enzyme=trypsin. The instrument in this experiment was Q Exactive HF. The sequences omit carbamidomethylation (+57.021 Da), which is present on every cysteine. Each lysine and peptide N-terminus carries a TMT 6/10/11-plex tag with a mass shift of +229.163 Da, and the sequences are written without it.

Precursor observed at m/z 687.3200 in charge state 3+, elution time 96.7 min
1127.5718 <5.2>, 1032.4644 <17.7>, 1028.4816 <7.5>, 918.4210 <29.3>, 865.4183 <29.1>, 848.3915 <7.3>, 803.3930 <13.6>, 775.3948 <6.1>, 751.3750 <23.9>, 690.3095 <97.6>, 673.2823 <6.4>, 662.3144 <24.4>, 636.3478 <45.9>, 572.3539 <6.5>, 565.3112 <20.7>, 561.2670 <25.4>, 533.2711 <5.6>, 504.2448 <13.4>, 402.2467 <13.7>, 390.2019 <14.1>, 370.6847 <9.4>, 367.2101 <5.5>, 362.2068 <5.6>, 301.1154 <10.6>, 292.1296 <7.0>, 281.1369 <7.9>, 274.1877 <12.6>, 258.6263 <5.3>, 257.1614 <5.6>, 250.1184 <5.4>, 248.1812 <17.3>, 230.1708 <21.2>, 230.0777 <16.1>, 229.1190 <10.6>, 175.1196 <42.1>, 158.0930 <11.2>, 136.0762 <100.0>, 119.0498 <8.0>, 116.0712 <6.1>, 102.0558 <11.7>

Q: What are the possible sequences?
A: CNGEIDNYNDAYQVR
How sure: 99%

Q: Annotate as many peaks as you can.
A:
* 102.06 = immonium E
* 136.08 = immonium Y
* 158.09 = y(1)-NH3
* 175.12 = y(1)
* 229.12 = ID internal
* 230.08 = DN internal
* 230.17 = intact tag
* 257.16 = y(2)-NH3
* 274.19 = y(2)
* 292.13 = YQ internal
* 301.12 = NGE internal
* 362.21 = a(1)
* 390.20 = b(1)
* 402.25 = y(3)
* 504.24 = b(2)
* 533.27 = a(3)
* 561.27 = b(3)
* 565.31 = y(4)
* 636.35 = y(5)
* 662.31 = a(4)
* 673.28 = b(4)-NH3
* 690.31 = b(4)
* 751.38 = y(6)
* 775.39 = a(5)
* 803.39 = b(5)
* 848.39 = y(7)-NH3
* 865.42 = y(7)
* 918.42 = b(6)
* 1028.48 = y(8)
* 1032.46 = b(7)